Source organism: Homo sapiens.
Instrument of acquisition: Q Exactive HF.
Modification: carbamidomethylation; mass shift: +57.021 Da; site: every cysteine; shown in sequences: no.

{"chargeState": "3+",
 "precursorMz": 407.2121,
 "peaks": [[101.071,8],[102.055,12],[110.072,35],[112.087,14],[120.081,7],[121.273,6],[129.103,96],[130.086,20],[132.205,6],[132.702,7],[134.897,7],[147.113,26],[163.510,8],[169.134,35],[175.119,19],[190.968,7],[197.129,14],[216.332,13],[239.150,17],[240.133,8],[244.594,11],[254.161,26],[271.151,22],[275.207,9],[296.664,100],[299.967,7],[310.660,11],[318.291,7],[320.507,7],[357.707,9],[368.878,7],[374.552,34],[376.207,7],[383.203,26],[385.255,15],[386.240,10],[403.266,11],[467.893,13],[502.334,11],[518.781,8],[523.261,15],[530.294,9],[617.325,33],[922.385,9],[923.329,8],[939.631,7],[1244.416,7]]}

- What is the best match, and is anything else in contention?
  {"RPEAS(ph)PVQKK": "99%"}

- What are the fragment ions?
  y1 +K = 147.113; y2 +K = 275.207; y3 +Q = 403.266; y4 +V = 502.334; b2 +RP = 254.161; b3 +E = 383.203; y1-H2O = 129.103; y1-NH3 = 130.086; y3-H2O = 385.255; y3-NH3 = 386.240; b5-H3PO4 = 523.261; b6-H3PO4(2+) = 310.660; p-H3PO4(3+) = 374.552; immonium Q = 101.071; immonium E = 102.055; immonium R-NH3 = 112.087

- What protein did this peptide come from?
  MAP7 domain-containing protein 1 (MAP7D1, Q3KQU3), residues 406 to 415.

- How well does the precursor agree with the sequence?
  The m/z calculates to 407.2113, so the error is +1.9 ppm.